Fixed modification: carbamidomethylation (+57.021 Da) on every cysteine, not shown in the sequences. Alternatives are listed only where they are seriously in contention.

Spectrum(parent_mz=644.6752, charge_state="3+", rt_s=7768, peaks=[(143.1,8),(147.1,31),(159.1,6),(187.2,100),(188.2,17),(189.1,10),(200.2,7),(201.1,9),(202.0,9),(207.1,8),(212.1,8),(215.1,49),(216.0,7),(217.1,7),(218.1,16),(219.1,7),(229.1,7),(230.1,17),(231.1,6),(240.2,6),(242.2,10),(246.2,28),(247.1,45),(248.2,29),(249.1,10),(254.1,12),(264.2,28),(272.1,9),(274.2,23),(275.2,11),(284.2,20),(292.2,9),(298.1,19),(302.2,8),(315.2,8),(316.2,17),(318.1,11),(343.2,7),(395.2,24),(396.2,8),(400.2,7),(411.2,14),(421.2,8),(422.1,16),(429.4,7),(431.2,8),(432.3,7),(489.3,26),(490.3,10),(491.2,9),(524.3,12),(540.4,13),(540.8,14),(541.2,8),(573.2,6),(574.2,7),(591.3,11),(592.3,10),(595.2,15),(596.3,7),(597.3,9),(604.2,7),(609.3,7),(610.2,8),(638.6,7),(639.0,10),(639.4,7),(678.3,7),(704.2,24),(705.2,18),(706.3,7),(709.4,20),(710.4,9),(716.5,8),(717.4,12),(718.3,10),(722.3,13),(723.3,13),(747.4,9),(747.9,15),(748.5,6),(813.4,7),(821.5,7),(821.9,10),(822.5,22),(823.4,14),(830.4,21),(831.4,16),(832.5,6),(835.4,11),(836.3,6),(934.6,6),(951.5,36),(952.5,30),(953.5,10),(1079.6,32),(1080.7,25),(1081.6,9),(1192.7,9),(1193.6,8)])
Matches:
1. QYFSTLIKELNAEFTK [near certain]
Chemical formula: C90H138N20O27
Monoisotopic mass: 1931.0040 Da
Mass error: -0.1 ppm
Explained intensity: 35%
Bonds covered: 13 of 15
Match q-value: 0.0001
Protein: Chitinase-3-like protein 1 (Chi3l1, Q61362)
Protein positions: 157-172
Order taken from the database: Q1-Y2, T5-L6
Peak assignments:
mz,ion
147.1,y1
248.2,y2
395.2,y3
524.3,y4
595.2,y5
709.4,y6
822.5,y7
951.5,y8
1079.6,y9
540.8,y9++
1192.7,y10
704.2,y12++
747.4,y13++
292.2,b2
230.1,y2-H2O
274.2,b2-H2O
421.2,b3-H2O
609.3,b5-H2O
610.2,b5-NH3
835.4,b7-H2O
264.2,a2
411.2,a3
639.0,p-H2O+++
396.2,y3 isotope
596.3,y5 isotope
710.4,y6 isotope
823.4,y7 isotope
836.3,b7-H2O isotope
1080.7,y9 isotope
1193.6,y10 isotope

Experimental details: The biological source of the sample is Mus musculus. Digested with trypsin. Fragment masses are of low resolution, good to about 0.5 m/z.